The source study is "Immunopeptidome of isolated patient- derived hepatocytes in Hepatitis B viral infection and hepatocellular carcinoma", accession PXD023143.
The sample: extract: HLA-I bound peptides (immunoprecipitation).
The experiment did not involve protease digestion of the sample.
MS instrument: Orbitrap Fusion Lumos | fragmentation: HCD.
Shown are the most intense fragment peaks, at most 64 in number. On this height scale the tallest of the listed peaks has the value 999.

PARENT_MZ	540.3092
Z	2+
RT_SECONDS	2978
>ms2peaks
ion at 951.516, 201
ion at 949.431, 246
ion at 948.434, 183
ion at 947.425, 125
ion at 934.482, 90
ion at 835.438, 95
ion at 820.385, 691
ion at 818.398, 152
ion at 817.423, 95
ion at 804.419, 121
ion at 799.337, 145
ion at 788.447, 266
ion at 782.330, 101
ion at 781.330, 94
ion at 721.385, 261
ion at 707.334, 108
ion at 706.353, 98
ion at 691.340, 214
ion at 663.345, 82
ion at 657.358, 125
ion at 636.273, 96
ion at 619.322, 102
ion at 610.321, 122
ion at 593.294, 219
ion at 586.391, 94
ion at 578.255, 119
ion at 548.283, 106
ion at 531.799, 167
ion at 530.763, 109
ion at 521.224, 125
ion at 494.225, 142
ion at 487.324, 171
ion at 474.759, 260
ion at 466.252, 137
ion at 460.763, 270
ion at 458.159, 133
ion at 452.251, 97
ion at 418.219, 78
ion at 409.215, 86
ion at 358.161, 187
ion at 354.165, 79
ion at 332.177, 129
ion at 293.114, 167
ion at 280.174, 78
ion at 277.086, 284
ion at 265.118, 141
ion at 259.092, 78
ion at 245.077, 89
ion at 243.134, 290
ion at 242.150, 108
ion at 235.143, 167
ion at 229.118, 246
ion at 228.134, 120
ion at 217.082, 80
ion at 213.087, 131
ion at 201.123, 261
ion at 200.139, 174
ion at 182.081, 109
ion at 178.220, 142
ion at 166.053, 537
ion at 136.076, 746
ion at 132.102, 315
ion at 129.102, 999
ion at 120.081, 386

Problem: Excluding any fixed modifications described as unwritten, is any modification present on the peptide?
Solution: No, nothing to report.

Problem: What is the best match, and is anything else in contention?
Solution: KYSDVKNLI
Reliability: very high
Runners-up: nothing close

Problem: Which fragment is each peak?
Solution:
y(1)	132.10
immonium Y	136.08
b(7)-H2O(2+)	409.22
b(7)(2+)	418.22
b(8)-NH3(2+)	466.25
b(8)(2+)	474.76
y(4)	487.32
b(4)	494.23
precursor-NH3(2+)	531.80
y(5)	586.39
b(5)	593.29
b(6)	721.39
y(7)	788.45
b(7)-H2O	817.42
b(7)-NH3	818.40
b(7)	835.44
y(8)-NH3	934.48
y(8)	951.52
Probable co-eluting peptide: RYLDASNEL, charge 2, m/z 540.77; its peaks: b(4) 548.28, b(5) 619.32, b(6) 706.35, b(8) 949.43